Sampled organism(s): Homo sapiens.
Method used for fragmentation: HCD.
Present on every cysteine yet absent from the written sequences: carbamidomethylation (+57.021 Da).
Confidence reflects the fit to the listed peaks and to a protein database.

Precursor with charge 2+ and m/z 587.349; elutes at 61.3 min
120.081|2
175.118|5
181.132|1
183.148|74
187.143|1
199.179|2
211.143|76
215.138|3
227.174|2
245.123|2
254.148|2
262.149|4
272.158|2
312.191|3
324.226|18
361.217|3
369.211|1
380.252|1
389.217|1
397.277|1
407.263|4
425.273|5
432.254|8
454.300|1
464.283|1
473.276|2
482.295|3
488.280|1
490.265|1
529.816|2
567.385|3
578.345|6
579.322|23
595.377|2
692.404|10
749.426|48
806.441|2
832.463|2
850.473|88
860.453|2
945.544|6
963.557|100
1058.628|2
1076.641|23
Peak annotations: 175.118 y1 +R | 262.149 y2 +S | 361.217 y3 +V | 432.254 y4 +A | 579.322 y5 +F | 692.404 y6 +L | 749.426 y7 +G | 850.473 y8 +T | 963.557 y9 +L | 1076.641 y10 +L | 211.143 b2 +PL | 324.226 b3 +L | 425.273 b4 +T | 482.295 b5 +G | 595.377 b6 +L | 245.123 y2-NH3 | 832.463 y8-H2O | 945.544 y9-H2O | 473.276 y9-H2O++ | 1058.628 y10-H2O | 529.816 y10-H2O++ | 407.263 b4-H2O | 464.283 b5-H2O | 183.148 a2 | 397.277 a4 | 454.300 a5 | 567.385 a6 | 578.345 precursor-H2O++ | 187.143 internal LT-CO | 199.179 internal LL-CO | 215.138 internal LT | 227.174 internal LL | 254.148 internal LTG-H2O | 272.158 internal LTG | 389.217 internal GLFA | 120.081 Imm-F
Best candidate: PLLTGLFAVSR, very strong
PTMs: none
Cleavages seen: 10 of 10
From protein: Transmembrane protein 79 (TMEM79, Q9BSE2)
Residues: 314-324
Residues the ladder does not order: none